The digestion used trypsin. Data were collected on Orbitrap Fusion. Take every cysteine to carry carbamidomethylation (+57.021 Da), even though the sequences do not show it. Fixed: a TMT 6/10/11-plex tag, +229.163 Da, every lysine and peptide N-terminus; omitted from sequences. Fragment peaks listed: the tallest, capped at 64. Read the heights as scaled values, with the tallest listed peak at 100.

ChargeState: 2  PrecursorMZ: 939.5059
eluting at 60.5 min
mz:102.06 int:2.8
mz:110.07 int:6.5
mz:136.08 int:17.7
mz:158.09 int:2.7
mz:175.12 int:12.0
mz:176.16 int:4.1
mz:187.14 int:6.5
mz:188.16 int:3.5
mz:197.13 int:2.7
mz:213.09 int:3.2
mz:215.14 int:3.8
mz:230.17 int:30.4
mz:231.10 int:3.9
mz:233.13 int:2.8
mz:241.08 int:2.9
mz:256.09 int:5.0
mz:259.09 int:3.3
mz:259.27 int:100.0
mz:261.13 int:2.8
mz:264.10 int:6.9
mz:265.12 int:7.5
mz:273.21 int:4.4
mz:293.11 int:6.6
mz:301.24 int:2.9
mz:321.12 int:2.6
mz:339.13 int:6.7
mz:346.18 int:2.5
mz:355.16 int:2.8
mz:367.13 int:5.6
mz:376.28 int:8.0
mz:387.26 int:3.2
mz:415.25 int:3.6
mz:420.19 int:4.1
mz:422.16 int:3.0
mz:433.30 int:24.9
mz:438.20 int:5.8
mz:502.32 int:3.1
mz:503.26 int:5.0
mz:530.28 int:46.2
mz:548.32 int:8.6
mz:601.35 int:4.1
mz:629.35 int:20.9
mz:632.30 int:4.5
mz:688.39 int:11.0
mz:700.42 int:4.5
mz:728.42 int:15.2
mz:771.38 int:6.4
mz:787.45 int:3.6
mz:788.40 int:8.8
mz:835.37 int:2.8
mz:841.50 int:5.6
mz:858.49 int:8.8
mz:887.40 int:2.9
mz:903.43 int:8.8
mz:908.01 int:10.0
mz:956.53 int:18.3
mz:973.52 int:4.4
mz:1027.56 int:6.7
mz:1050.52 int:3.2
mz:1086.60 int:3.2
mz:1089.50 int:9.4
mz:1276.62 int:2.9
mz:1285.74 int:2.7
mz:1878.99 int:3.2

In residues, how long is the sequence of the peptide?
15 residues in total.

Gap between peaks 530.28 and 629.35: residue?
The residue mass of valine (V) is 99.07, which matches the gap of 99.07.

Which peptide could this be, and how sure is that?
GGADVVIDAVGM[+15.9949]DGK
Est. probability: 0.99

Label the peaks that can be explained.
m/z 230.17: intact tag
m/z 376.28: y1
m/z 387.26: a3
m/z 415.25: b3
m/z 433.30: y2
m/z 530.28: b4
m/z 548.32: y3
m/z 601.35: a5
m/z 629.35: b5
m/z 688.39: y5-64
m/z 700.42: a6
m/z 728.42: b6
m/z 787.45: y6-64
m/z 841.50: b7
m/z 858.49: y7-64
m/z 956.53: b8
m/z 973.52: y8-64
m/z 1027.56: b9
m/z 1086.60: y9-64

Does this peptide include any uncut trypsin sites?
No missed sites.

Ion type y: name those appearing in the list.
y1, y2 and y3.